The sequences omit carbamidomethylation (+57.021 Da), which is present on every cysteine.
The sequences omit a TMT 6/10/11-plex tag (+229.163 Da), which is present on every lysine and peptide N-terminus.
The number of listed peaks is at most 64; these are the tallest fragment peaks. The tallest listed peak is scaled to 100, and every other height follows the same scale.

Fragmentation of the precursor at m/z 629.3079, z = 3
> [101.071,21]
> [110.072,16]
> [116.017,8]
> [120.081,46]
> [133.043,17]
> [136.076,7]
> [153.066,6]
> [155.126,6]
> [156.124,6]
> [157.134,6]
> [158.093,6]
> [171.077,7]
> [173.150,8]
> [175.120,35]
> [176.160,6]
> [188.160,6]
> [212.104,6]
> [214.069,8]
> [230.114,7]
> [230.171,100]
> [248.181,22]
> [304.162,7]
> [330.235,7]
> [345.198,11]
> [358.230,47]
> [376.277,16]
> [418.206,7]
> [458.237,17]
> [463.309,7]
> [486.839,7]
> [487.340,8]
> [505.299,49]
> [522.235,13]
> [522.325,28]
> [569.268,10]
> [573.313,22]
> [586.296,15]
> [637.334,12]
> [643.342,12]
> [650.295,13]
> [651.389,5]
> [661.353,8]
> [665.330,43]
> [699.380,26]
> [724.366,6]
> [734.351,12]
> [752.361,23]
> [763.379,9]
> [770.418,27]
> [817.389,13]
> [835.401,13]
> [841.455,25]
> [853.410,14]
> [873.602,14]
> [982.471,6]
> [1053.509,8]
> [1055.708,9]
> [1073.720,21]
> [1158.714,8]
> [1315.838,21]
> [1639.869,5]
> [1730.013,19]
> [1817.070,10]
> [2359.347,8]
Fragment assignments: y1 175.12, y2 304.16, y4 522.24, y5 650.30, y6 763.38, b1 358.23, b2 505.30, b3 665.33, b4 752.36, b5 853.41, y1-NH3 158.09, y4-CH4SO 458.24, y5-CH4SO 586.30, y6-CH4SO 699.38, y7-CH4SO 770.42, y7-NH3 817.39, y8-CH4SO 841.46, b4-H2O 734.35, b5-H2O 835.40, a1 330.24, a3 637.33, a4 724.37, imm(Q) 101.07, imm(F) 120.08, imm(C(cam)) 133.04, whole tag 230.17
Top candidate: QFCSTQAALQAM(ox)ER
Estimated confidence: 0.99
Mods: oxidation on M12 | Elemental formula: C75[13C]4H129N22[15N]O26S2 | Precursor mass error: -0.3 ppm | Share of listed intensity explained: 61% | Cleavages seen: 10 of 13 | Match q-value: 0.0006 | Source protein: Nuclear mitotic apparatus protein 1 (NUMA1, Q14980) | Protein positions: 959-972 | Organism: Homo sapiens | Precursor neutral mass: 1884.902 Da | Residues the ladder does not order: Q6-A8, A11-M12

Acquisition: organism=Homo sapiens. Sample details: strain: iPSC line with NKX2-1 GFP and SFTPC tdTomato reporters; material: iPSC-derived alveolar epithelial type 2 cells; genotype: doxycycline-inducible KRAS G12D in AAVS1; extract: whole proteome; tmt mix: doxycycline vs vehicle. Digestion protease: trypsin. The instrument was Q Exactive HF-X. Fragment peaks have been charge-reduced to 1+ wherever their charge could be determined.